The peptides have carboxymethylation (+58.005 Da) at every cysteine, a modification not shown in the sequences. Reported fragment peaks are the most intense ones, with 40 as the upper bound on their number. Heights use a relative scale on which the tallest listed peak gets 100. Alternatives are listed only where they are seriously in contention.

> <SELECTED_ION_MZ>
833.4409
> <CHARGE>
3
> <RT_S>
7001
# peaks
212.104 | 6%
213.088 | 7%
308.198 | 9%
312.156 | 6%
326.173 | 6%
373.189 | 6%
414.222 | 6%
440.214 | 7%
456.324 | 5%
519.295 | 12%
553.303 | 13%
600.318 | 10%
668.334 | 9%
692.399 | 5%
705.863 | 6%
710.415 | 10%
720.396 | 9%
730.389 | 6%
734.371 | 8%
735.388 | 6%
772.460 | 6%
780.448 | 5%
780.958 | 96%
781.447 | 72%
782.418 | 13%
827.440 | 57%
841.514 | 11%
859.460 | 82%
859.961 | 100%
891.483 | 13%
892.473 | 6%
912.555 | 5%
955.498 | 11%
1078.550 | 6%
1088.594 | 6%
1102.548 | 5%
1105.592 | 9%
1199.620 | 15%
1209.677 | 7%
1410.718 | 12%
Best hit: LDPDVQLPPLPNPFQPGQEQLR (90%)
Elemental formula: C113H176N30O34 | Cleavages seen: 8 of 21 | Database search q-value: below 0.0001 | Measured neutral mass: 2497.301 Da | Order taken from the database: L1-P3, D4-Q6, P8-L10, P11-N12, P13-F14, G17-R22
Interpreted peaks: [(730.389, "y6"), (827.440, "y7"), (414.222, "y7++"), (955.498, "y8"), (1199.620, "y10"), (600.318, "y10++"), (1410.718, "y12"), (705.863, "y12++"), (859.460, "y15++"), (326.173, "b3"), (668.334, "b6"), (1088.594, "b10"), (1078.550, "y19-NH3++"), (308.198, "LPP internal"), (312.156, "PDV internal"), (373.189, "PFQ internal"), (440.214, "PDVQ internal"), (519.295, "PPLPN internal"), (553.303, "PDVQL internal"), (859.961, "y15++ isotope")]

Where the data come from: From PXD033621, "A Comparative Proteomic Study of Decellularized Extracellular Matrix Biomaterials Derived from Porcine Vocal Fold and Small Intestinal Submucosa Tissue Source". The sample derives from Sus scrofa. Experimental condition: material: vocal fold; treatment: decellularized. Enzyme used for proteolysis: trypsin. Instrument: Orbitrap Fusion.